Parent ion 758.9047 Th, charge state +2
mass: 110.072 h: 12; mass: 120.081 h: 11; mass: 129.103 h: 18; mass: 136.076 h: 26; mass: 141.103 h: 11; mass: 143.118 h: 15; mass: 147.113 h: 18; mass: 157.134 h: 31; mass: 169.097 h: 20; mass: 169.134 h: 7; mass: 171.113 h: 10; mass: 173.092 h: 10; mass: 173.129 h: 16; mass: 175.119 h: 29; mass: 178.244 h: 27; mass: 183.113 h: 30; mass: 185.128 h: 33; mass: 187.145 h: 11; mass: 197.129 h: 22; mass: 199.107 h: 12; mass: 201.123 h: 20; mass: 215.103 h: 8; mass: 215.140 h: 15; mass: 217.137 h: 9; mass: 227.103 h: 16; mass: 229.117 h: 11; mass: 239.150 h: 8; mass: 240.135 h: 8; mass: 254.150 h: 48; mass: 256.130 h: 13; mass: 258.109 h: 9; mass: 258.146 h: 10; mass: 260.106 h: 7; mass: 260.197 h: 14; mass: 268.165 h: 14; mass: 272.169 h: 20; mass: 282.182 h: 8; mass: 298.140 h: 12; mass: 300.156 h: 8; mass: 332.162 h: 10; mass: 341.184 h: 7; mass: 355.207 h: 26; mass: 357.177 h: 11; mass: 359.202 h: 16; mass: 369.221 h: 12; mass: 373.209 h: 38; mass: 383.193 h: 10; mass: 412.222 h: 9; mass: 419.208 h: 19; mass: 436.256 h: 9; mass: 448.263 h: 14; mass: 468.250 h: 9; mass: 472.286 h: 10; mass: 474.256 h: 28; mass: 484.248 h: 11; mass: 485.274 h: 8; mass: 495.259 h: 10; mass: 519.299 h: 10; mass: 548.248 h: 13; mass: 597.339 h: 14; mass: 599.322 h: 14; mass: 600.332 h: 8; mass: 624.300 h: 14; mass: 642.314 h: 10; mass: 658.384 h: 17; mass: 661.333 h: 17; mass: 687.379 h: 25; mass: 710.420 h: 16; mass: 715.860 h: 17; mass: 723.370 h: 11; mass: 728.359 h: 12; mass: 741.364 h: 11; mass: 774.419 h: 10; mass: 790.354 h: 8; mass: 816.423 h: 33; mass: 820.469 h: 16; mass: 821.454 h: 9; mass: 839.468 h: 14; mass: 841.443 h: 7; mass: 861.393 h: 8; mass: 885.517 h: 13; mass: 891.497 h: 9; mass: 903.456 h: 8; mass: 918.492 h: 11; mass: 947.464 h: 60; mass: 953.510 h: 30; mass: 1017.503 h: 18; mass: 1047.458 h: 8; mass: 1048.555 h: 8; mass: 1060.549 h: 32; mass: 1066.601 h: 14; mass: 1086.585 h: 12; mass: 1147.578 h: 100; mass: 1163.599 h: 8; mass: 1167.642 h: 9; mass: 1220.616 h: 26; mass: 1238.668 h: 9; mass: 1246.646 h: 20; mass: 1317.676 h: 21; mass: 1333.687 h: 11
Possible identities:
1. LTATLNELLEPM[+15.9949]R: probable
Molecular formula: C65H113N17O22S; Precursor mass error: -1.2 ppm; Share of listed intensity explained: 19%; From protein: Tryptophan--tRNA ligase (trpS, Q2RH70); Neutral mass: 1515.795 Da
Fragment annotation:
y8-CH4SO: 953.510
y1: 175.119
y3-CH4SO: 355.207
b2-H2O: 197.129
y3: 419.208
y8: 1017.503
y5: 661.333
y6-CH4SO: 710.420
b2: 215.140
y7-CH4SO: 839.468
b3-H2O: 268.165
y5-CH4SO: 597.339
y4: 548.248
y4-CH4SO: 484.248
a2: 187.145
y6: 774.419
y11-CH4SO: 1238.668
y10-CH4SO: 1167.642
y7: 903.456
Probably mixed in: VTAVSLMESQLSPR (2+, m/z 759.40): b2 201.123, y3 359.202, y4 472.286, y6 687.379, y7 816.423, y8 947.464, y9 1060.549, y10 1147.578, y11 1246.646, y12 1317.676

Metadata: Sample origin: Moorella thermoacetica ATCC 39073. Sample conditions: strain: ATCC 39073. Protease used: trypsin. Tandem mass spectra were obtained on Orbitrap Fusion Lumos by means of HCD fragmentation.